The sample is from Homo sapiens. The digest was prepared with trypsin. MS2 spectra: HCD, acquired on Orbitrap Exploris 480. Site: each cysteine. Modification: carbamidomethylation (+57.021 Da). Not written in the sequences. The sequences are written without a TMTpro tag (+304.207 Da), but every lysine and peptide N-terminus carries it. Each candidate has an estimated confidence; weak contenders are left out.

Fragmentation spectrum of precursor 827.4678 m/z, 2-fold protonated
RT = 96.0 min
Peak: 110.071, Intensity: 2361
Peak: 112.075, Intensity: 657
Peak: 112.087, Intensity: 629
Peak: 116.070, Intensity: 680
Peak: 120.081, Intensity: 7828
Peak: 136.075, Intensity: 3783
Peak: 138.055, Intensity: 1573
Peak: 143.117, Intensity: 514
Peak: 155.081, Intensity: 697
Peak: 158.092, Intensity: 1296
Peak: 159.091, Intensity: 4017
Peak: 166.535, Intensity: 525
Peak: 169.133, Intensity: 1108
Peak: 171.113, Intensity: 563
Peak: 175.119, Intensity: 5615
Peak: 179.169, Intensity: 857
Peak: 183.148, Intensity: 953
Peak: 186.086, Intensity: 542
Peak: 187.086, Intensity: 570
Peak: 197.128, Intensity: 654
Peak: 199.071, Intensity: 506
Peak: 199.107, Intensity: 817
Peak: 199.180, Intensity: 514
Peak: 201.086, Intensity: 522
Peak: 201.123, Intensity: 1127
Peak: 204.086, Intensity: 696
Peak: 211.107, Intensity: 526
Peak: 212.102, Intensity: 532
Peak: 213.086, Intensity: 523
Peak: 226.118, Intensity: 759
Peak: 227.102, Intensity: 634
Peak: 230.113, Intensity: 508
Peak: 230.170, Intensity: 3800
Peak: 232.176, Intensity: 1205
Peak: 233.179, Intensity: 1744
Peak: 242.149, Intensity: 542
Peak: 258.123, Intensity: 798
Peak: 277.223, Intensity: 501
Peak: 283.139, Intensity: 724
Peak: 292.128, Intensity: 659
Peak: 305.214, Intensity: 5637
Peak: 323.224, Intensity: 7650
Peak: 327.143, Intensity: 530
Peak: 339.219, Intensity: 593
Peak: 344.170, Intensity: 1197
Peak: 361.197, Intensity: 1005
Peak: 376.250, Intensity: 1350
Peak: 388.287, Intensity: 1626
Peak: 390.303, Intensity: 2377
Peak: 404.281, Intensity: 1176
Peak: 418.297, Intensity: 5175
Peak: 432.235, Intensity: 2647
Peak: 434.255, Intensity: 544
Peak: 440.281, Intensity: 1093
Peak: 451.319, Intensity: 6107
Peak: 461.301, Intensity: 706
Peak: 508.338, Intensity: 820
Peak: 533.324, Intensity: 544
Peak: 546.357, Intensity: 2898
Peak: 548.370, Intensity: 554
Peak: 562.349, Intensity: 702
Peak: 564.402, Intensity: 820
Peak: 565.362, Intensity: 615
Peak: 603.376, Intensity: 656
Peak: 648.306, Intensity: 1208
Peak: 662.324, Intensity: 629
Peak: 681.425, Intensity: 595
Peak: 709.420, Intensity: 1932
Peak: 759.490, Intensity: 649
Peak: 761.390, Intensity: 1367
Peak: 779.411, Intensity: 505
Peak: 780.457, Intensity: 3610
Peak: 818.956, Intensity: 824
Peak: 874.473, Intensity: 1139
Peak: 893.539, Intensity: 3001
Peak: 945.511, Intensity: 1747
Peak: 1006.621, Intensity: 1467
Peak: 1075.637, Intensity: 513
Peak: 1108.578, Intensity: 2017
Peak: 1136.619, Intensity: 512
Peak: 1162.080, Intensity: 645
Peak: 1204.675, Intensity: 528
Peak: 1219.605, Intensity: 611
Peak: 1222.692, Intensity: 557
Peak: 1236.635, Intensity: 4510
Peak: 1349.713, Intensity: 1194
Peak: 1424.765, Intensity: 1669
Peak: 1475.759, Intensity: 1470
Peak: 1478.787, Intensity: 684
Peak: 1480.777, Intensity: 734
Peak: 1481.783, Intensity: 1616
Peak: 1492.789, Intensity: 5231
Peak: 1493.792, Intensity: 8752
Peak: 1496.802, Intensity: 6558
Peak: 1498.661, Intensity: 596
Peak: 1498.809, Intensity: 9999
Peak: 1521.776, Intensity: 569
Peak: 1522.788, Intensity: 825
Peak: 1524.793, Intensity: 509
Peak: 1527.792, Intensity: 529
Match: LQYAIISEAWR
Posterior probability: 99%
Mods: only the fixed ones; Molecular formula: C71[13C]7H121N17[15N]2O20; Bond coverage: 9 of 10; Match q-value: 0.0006; Protein: Lambda-crystallin homolog (CRYL1, Q9Y2S2); Location: 198-208; Protein's organism: Homo sapiens; Precursor neutral mass: 1652.921 Da; Order not fixed by the main ion series: S7-E8
Assignments:
whole tag	305.214
y1	175.119
b1	418.297
y10	1236.635
imm. W	159.091
imm. Y	136.075
b4	780.457
b5	893.539
b2	546.357
y3	432.235
a1	390.303
y9	1108.578
b3	709.420
y8	945.511
b6	1006.621
y6	761.390
y1-NH3	158.092
y5	648.306
y2-NH3	344.170
y7	874.473
y2	361.197
prec-NH3 2+	818.956
imm. R-NH3	112.087
y10-NH3	1219.605
a3	681.425
b8	1222.692
b8-H2O	1204.675
b7-H2O	1075.637